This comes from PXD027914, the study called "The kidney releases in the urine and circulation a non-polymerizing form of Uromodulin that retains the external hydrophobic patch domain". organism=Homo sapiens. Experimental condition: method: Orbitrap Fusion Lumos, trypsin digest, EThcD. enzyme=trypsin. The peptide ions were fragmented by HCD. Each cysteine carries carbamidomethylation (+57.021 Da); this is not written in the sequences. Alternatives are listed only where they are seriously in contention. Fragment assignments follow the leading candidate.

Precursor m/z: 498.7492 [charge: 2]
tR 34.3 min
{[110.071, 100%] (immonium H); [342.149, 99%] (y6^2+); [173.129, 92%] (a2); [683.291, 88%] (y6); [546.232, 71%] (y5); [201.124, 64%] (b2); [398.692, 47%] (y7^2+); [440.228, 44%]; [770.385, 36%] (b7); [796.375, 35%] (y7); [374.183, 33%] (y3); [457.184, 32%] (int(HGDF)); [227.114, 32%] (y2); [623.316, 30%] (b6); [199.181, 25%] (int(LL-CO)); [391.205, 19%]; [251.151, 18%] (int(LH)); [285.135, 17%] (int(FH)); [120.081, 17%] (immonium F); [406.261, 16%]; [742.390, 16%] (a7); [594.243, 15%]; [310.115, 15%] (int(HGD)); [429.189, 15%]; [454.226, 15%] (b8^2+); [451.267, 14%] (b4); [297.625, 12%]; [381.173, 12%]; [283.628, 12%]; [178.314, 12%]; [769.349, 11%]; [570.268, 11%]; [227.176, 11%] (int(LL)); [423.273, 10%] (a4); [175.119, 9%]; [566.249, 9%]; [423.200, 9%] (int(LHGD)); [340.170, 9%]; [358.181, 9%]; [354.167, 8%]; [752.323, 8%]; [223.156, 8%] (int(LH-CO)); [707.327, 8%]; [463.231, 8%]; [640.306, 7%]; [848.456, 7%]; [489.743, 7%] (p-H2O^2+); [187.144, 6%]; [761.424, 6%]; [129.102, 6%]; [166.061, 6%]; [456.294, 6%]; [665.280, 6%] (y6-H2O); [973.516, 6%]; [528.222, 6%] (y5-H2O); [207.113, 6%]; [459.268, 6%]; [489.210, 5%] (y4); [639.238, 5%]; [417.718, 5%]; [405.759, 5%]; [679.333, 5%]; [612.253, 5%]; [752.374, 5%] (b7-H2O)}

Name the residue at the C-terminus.
It is alanine (A).

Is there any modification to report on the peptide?
Nope.

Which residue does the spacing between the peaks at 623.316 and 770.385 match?
The spacing of 147.069 matches phenylalanine (F), whose residue mass is 147.068.

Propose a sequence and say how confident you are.
#1 SLLHGDFHA: 99%